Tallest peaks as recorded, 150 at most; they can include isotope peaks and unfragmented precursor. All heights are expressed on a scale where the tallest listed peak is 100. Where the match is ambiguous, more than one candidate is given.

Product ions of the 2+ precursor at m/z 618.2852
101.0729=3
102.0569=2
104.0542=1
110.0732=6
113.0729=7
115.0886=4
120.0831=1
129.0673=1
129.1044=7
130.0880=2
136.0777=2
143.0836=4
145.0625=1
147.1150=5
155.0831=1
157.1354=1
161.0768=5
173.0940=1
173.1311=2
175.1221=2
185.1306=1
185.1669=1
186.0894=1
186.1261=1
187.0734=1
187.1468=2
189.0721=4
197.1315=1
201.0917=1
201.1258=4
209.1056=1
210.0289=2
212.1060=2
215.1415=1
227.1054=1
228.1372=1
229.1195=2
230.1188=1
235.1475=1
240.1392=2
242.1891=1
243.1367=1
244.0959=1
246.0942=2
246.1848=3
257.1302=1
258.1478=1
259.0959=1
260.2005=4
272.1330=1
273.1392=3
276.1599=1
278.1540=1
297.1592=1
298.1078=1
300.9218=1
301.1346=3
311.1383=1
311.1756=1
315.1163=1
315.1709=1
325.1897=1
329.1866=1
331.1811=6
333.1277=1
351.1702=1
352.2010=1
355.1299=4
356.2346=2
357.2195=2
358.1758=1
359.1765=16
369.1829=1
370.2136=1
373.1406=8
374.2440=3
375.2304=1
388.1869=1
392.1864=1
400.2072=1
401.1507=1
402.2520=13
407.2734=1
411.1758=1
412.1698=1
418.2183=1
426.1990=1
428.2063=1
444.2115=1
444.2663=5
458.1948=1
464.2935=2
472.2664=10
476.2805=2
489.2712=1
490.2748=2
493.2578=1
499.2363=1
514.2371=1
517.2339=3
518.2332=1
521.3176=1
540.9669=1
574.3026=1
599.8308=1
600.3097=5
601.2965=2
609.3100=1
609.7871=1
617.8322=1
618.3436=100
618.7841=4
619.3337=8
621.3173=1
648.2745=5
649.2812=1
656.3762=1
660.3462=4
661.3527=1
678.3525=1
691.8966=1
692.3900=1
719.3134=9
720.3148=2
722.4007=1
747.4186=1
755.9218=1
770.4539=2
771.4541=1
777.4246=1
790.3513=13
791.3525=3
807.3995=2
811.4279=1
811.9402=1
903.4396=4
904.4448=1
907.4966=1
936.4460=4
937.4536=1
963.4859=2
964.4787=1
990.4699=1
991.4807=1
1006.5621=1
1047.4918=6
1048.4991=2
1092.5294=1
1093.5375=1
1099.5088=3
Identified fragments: 147.1150: y1, 388.1869: y4, 517.2339: y5, 648.2745: y6, 719.3134: y7, 790.3513: y8, 903.4396: y9, 990.4699: y10, 1047.4918: y11, 189.0721: b2, 246.0942: b3, 333.1277: b4, 129.1044: y1-H2O, 130.0880: y1-NH3, 315.1163: b4-H2O, 428.2063: b5-H2O, 499.2363: b6-H2O, 161.0768: a2, 240.1392: internal-GSL-H2O, 258.1478: internal-GSL, 329.1866: internal-GSLA, 102.0569: imm E, 104.0542: imm M, 518.2332: y5 13C, 649.2812: y6 13C, 720.3148: y7 13C, 791.3525: y8 13C, 904.4448: y9 13C, 991.4807: y10 13C, 1048.4991: y11 13C
Match: GMGSLAAMEN(-nh3)GSK (medium, 70%)
Measured neutral mass: 1234.556 Da

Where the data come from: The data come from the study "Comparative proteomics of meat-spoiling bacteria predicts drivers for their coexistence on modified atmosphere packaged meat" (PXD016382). Sample details: material: bacterial cells; medium: meat simulation medium; time: exponential growth phase. Proteolysis: trypsin. Instrument: Q Exactive HF-X; fragmentation: HCD.